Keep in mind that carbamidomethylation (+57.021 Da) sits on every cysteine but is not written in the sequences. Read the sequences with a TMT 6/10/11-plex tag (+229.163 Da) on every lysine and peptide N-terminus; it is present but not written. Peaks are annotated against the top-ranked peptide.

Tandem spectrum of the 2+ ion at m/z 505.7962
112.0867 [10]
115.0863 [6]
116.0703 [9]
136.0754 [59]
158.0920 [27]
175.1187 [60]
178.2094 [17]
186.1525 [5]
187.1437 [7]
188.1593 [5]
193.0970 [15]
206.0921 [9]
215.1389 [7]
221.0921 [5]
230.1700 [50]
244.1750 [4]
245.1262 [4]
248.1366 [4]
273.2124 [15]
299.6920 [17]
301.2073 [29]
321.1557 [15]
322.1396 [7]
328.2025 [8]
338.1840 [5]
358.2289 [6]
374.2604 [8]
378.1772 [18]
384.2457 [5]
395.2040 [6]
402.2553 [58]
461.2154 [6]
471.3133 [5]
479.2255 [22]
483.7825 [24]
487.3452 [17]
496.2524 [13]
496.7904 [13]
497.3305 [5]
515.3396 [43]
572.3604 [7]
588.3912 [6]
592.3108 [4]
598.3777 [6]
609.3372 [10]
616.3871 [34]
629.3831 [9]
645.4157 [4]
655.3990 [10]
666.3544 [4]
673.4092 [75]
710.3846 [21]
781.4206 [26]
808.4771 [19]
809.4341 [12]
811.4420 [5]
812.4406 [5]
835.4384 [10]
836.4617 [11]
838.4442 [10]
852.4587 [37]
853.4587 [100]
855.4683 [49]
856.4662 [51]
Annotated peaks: 175.1187 -> y1; 338.1840 -> y2; 395.2040 -> y3; 496.2524 -> y4; 609.3372 -> y5; 710.3846 -> y6; 301.2073 -> b1; 402.2553 -> b2; 515.3396 -> b3; 616.3871 -> b4; 673.4092 -> b5; 158.0920 -> y1-NH3; 321.1557 -> y2-NH3; 378.1772 -> y3-NH3; 479.2255 -> y4-NH3; 592.3108 -> y5-NH3; 384.2457 -> b2-H2O; 497.3305 -> b3-H2O; 598.3777 -> b4-H2O; 655.3990 -> b5-H2O; 273.2124 -> a1; 374.2604 -> a2; 487.3452 -> a3; 588.3912 -> a4; 645.4157 -> a5; 496.7904 -> precursor-H2O++; 187.1437 -> internal TI-CO; 193.0970 -> internal GY-CO; 215.1389 -> internal TI; 221.0921 -> internal GY; 322.1396 -> internal TGY; 112.0867 -> imm(R-NH3); 136.0754 -> imm(Y); 230.1700 -> whole tag
Peptide call: ATITGYR (confident)
Elemental formula: C42[13C]4H76N11[15N]O13
Theoretical neutral mass: 1009.5759 Da
Mass error: +1.9 ppm
Intensity explained: 59%
Bond coverage: 6 of 6
Observed mass: 1009.578 Da
Residues whose order the peaks leave open: none

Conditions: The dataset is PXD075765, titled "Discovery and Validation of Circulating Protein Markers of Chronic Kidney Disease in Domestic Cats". This one is from Felis catus. The protease here was trypsin. Spectra were acquired on Orbitrap Fusion Lumos.